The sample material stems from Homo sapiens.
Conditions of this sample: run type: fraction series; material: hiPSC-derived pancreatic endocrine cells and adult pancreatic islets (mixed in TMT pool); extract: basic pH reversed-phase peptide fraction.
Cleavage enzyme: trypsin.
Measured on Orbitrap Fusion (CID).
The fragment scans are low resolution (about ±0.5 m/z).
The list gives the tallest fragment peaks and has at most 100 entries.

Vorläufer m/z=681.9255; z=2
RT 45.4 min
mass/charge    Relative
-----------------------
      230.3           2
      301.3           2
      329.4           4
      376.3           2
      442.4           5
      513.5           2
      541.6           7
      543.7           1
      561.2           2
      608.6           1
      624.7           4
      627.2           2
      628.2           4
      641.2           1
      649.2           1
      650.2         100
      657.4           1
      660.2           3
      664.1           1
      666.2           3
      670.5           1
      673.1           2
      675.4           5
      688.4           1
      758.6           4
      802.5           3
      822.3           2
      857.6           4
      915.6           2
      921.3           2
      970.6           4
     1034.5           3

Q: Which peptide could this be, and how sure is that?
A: [+229.1629]-VIVM[+15.9949]PTTK[+229.1629]
Conf.: 99%
Not ruled out: none

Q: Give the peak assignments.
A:
- y4, 675.4
- y5, 822.3
- y7, 1034.5
- b2, 442.4
- b4, 688.4
- p-H2O(2+), 673.1

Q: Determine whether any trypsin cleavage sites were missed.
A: None present.